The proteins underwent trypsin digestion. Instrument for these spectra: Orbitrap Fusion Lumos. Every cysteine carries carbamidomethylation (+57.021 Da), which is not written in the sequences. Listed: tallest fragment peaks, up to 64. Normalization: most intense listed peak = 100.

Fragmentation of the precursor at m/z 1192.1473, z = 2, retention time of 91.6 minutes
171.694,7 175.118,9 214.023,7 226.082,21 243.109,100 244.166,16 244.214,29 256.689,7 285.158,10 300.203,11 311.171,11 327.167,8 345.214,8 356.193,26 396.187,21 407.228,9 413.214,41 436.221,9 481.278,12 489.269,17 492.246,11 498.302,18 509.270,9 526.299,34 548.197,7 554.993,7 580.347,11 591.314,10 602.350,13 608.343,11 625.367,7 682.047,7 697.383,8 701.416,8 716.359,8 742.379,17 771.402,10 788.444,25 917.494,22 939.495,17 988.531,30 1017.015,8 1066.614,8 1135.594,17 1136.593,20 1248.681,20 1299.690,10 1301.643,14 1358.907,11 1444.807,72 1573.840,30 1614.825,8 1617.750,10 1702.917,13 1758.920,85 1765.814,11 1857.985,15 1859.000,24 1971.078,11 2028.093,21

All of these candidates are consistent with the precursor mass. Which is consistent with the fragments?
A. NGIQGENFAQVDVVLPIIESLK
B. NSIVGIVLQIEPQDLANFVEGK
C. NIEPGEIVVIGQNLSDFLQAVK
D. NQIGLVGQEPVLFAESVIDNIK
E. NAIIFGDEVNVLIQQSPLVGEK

Chosen: D (NQIGLVGQEPVLFAESVIDNIK). Totals of matched b and y ions: 3 for A, 0 for B, 0 for C, 20 for D and 0 for E.

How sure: 99%
Assigned peaks:
y4: 489.269
y5: 602.350
y6: 701.416
y7: 788.444
y8: 917.494
y9: 988.531
y13: 1444.807
y14: 1573.840
y16: 1758.920
y17: 1857.985
y18: 1971.078
y19: 2028.093
b2: 243.109
b3: 356.193
b4: 413.214
b5: 526.299
b6: 625.367
b9: 939.495
b11: 1135.594
b12: 1248.681
b2-NH3: 226.082
b4-NH3: 396.187
b5-NH3: 509.270
b6-NH3: 608.343
a5: 498.302
int VGQ: 285.158
b11 M+1: 1136.593
y17 M+1: 1859.000